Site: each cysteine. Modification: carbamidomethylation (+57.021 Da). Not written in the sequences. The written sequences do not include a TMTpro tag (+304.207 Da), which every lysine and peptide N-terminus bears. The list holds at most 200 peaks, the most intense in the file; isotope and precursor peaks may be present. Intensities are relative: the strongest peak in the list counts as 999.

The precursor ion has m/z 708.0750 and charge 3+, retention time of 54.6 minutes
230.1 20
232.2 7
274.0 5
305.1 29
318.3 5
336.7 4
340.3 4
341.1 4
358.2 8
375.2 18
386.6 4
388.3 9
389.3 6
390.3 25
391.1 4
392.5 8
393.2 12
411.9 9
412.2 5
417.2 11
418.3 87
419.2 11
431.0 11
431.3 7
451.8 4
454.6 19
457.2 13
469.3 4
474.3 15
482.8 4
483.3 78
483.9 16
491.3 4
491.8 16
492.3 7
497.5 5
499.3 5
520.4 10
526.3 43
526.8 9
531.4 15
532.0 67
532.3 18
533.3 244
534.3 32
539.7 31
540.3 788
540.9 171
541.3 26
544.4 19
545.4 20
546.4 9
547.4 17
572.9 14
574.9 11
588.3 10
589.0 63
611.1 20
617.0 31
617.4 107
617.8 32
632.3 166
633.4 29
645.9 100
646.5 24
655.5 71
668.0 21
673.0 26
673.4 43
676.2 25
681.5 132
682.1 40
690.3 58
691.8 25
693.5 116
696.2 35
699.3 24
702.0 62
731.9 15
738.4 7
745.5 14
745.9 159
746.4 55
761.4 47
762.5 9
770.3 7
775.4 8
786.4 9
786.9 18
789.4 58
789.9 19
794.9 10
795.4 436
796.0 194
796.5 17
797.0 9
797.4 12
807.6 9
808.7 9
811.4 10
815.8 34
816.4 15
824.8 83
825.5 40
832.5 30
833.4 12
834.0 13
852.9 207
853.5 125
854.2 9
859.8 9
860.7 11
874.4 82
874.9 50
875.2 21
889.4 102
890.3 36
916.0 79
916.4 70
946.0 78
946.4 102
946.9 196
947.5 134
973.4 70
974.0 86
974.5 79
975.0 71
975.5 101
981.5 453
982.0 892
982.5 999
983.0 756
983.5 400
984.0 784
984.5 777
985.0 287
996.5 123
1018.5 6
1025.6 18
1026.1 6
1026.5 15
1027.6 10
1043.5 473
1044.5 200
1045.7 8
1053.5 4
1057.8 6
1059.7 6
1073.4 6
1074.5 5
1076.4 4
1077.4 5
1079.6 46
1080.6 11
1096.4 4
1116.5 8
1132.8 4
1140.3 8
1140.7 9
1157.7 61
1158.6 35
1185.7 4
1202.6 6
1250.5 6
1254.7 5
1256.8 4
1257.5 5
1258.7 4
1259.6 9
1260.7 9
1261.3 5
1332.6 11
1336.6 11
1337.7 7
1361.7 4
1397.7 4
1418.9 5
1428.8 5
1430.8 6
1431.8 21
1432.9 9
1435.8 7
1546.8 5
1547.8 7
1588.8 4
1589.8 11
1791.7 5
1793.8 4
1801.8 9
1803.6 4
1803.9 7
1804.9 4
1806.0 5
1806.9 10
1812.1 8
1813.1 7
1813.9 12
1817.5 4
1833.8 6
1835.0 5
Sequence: IDKNPGGAESAVTVR
ID confidence: high
Modifications: only the fixed ones
Chemical formula: C79[13C]14H158N22[15N]4O29
Precursor error: -0.3 ppm
Source protein: ABC-type xenobiotic transporter (KY5_2255, A0A291Q705)
Neutral mass: 2121.203 Da
Residues whose order the peaks leave open: T13-V14
Interpreted peaks: 632.3 (y6); 761.4 (y7); 832.5 (y8); 889.4 (y9); 946.4 (y10); 1043.5 (y11); 1157.7 (y12); 795.4 (y13 2+); 852.9 (y14 2+); 418.3 (b1); 533.3 (b2); 483.3 (b3 2+); 1079.6 (b4); 540.3 (b4 2+); 589.0 (b5 2+); 617.4 (b6 2+); 645.9 (b7 2+); 681.5 (b8 2+); 745.9 (b9 2+); 789.4 (b10 2+); 824.8 (b11 2+); 874.4 (b12 2+); 974.5 (b14 2+); 947.5 (b3-H2O); 916.0 (b13-H2O 2+); 390.3 (a1); 419.2 (b1 13C); 534.3 (b2 13C); 633.4 (y6 13C); 762.5 (y7 13C); 833.4 (y8 13C); 890.3 (y9 13C); 1044.5 (y11 13C); 1080.6 (b4 13C)

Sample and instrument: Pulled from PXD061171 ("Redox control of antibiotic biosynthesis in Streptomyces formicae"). Sample species: Streptomyces formicae. Recorded for this sample: material: whole-cell biomass; medium: SFM agar; time: 5 days growth. Peptides were generated by digestion with trypsin. Spectra from Orbitrap Eclipse, fragmentation method CID. The fragment scans are low resolution (about ±0.5 m/z).